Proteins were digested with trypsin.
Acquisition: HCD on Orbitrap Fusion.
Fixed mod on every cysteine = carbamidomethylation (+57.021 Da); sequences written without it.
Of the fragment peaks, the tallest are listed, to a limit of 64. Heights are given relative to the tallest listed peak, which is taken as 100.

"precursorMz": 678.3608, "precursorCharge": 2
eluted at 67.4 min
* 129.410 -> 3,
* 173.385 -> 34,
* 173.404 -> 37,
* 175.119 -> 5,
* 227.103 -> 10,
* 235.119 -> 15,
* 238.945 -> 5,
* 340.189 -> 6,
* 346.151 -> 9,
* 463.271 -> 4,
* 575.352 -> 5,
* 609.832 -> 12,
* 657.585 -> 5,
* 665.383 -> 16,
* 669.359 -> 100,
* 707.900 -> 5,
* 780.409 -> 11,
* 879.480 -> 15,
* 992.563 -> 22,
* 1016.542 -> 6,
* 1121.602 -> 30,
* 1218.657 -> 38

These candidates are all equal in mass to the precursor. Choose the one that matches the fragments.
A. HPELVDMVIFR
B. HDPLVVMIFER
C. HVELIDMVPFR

Selected: A, HPELVDMVIFR. Series b and y, matched ions: 9 for A, 3 for B and 3 for C.

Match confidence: very strong
Fragment annotation: 669.359: parent-H2O++; 1218.657: y10; 1121.602: y9; 992.563: y8; 665.383: y5; 235.119: b2; 879.480: y7; 609.832: y10++; 780.409: y6; 227.103: internal-PE; 346.151: b3-H2O; 340.189: internal-PEL; 175.119: y1